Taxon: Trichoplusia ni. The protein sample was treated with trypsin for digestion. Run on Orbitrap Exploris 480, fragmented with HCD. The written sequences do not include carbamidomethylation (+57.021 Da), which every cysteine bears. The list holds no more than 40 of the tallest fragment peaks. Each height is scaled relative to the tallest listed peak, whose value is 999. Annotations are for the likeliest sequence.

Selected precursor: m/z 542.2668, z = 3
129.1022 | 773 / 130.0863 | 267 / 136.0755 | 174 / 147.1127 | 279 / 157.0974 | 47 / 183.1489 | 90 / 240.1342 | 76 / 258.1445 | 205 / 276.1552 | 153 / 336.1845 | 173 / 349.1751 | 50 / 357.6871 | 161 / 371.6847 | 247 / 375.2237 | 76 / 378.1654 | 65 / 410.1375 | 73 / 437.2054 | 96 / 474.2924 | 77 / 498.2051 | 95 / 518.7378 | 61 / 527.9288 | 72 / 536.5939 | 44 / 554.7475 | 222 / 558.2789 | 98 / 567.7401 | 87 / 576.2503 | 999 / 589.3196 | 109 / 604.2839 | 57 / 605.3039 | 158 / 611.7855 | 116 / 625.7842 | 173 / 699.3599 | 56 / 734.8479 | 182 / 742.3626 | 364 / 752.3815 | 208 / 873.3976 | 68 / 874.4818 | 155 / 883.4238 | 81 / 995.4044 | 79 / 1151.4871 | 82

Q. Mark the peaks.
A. y1 +K (147.1127), y2 +E (276.1552), y3 +V (375.2237), y4 +V (474.2924), y5 +D (589.3196), y6 +Y (752.3815), y7 +M (883.4238), y11++ (734.8479), b1 +[Carbamyl]-I (157.0974), b4 +YRE (605.3039), b5 +H (742.3626), b5++ (371.6847), b6 +M (873.3976), b6++ (437.2054), b7++ +Y (518.7378), b8 +D (1151.4871), b8++ (576.2503), b9++ +V (625.7842), y1-NH3 (130.0863), y2-H2O (258.1445), b8-NH3++ (567.7401), a1 (129.1022), p-NH3+++ (536.5939), int(YDV) (378.1654), int(MYD) (410.1375), imm. Y (136.0755)

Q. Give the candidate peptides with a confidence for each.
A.
* [Carbamyl]-IYREHMYDVVEK: highly likely

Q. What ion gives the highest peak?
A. m/z 576.2503 = b8++; the first 8 residues (IYREHMYD), charge 2+.

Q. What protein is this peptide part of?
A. Sin3 histone deacetylase corepressor complex component SDS3 isoform X1 (LOC113508796, A0A7E5X3A2), residues 125 to 136.

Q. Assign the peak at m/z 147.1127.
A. m/z 147.1127, ion y1, the last residue (K), charge 1+.

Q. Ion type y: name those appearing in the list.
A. y1, y2, y3, y4, y5, y6, y7 and y11.